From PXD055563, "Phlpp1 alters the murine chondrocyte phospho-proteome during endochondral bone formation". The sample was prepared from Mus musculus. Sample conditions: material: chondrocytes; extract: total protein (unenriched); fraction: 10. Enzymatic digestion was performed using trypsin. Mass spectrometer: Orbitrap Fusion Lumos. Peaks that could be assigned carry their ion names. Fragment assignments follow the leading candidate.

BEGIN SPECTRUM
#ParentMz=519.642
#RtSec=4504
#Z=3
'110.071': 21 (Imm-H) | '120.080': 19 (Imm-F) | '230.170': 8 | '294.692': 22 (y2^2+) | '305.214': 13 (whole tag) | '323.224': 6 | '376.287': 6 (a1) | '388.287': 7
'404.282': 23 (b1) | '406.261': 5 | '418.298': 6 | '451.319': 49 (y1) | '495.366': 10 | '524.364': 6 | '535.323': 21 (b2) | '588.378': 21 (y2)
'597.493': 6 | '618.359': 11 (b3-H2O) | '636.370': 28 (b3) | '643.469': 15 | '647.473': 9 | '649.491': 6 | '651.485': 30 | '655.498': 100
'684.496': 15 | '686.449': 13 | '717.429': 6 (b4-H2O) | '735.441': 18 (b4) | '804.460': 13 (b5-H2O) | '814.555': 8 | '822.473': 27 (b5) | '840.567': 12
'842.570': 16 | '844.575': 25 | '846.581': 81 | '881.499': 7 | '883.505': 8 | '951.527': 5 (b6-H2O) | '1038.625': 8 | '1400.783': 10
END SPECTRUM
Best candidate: [TMTpro]-VMTVSFHK[TMTpro]
Confidence in the match: very strong
PTMs: a TMTpro tag on the N-terminus and a TMTpro tag on K8
Molecular formula: C59[13C]14H119N13[15N]4O17S
Calculated mass: 1555.9042 Da
Cleavages seen: 7 of 7
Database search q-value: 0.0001
Neutral mass: 1555.904 Da
Residues the ladder does not order: none